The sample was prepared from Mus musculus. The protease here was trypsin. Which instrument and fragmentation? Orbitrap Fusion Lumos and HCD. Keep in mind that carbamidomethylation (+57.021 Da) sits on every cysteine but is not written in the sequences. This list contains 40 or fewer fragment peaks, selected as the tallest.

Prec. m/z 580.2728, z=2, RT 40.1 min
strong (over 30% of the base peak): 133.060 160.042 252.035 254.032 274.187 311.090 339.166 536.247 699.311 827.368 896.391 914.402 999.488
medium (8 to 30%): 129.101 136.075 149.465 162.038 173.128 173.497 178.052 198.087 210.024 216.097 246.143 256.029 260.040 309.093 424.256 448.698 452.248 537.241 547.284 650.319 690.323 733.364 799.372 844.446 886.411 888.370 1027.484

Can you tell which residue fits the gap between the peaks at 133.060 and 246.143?
The interval measures 113.083 and matches leucine or isoleucine (L/I), residue mass 113.084.

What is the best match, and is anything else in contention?
RYSEYQSIN
Estimated probability: 99%
Next best: none

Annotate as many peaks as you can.
133.06 = y1, 136.08 = immonium Y, 246.14 = y2, 448.70 = b7-H2O 2+, 536.25 = b4, 699.31 = b5, 799.37 = a6, 827.37 = b6, 886.41 = a7, 896.39 = b7-H2O, 914.40 = b7, 999.49 = a8, 1027.48 = b8

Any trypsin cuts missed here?
The chain stayed uncut after R1, which makes 1.